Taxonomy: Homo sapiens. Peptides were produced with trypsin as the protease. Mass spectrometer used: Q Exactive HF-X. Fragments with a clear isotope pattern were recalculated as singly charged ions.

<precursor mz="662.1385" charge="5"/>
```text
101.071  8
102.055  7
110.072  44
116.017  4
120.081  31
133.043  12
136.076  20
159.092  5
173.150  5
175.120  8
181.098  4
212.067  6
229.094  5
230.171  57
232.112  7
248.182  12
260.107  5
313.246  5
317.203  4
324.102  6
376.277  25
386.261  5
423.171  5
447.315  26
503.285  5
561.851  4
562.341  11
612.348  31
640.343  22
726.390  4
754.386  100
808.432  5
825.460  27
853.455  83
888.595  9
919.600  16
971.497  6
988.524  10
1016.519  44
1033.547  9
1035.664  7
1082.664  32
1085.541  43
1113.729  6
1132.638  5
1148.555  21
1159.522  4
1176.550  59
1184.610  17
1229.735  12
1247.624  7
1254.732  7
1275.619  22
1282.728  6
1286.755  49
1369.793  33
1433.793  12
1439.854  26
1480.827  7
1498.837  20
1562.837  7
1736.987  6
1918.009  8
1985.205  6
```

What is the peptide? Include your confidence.
1. [TMT6plex]-SWHNVYC[Carbamidomethyl]VINNQEM[Oxidation]GFYK[TMT6plex]DAK[TMT6plex], probability 0.99

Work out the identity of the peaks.
* 101.071 = Q immonium
* 102.055 = E immonium
* 110.072 = H immonium
* 120.081 = F immonium
* 133.043 = C(cam) immonium
* 136.076 = Y immonium
* 159.092 = W immonium
* 229.094 = NN internal
* 230.171 = whole tag
* 232.112 = C[Carbamidomethyl]V-CO internal
* 260.107 = C[Carbamidomethyl]V internal
* 317.203 = b1+
* 324.102 = YC[Carbamidomethyl] internal
* 376.277 = y1+
* 423.171 = VYC[Carbamidomethyl] internal
* 447.315 = y2+
* 503.285 = b2+
* 562.341 = y3+
* 612.348 = a3+
* 640.343 = b3+
* 726.390 = a4+
* 754.386 = b4+
* 825.460 = a5+
* 853.455 = b5+
* 919.600 = y4+
* 988.524 = a6+
* 1016.519 = b6+
* 1082.664 = y5+
* 1148.555 = a7+
* 1159.522 = b7-NH3+
* 1176.550 = b7+
* 1229.735 = y6+
* 1247.624 = a8+
* 1275.619 = b8+
* 1286.755 = y7+
* 1369.793 = y8-CH4SO+
* 1433.793 = y8+
* 1498.837 = y9-CH4SO+
* 1562.837 = y9+